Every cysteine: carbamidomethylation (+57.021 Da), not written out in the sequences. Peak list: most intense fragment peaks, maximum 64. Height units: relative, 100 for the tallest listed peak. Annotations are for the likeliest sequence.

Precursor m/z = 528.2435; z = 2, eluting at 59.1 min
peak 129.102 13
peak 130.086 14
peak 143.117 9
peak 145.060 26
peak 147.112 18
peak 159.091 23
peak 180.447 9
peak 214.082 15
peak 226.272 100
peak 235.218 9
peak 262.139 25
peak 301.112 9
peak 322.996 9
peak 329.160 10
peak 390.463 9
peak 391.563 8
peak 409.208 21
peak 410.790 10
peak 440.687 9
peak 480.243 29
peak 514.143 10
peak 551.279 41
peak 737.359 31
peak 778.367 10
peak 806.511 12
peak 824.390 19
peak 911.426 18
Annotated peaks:
- y1, 147.112
- y2, 262.139
- y3, 409.208
- y4, 480.243
- y5, 551.279
- y6, 737.359
- y7, 824.390
- y8, 911.426
- b2, 145.060
- y1-H2O, 129.102
- y1-NH3, 130.086
- b3-H2O, 214.082
- b4-H2O, 301.112
- int(WAA), 329.160
- W immonium, 159.091
Peptide matches:
1. SGSSWAAFDK: 99%
Calculated mass: 1054.4720 Da; Error: +0.4 ppm; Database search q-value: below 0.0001; Precursor neutral mass: 1054.472 Da; Stretches of unproven order: S1-G2

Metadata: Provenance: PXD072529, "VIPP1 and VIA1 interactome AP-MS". Organisms in this study: Synechocystis sp. PCC 6803 and Chlamydomonas reinhardtii. Sample details: extract: co-immunoprecipitation eluate, in-gel trypsin digest. Protein cleavage by trypsin. The method of fragmentation was HCD.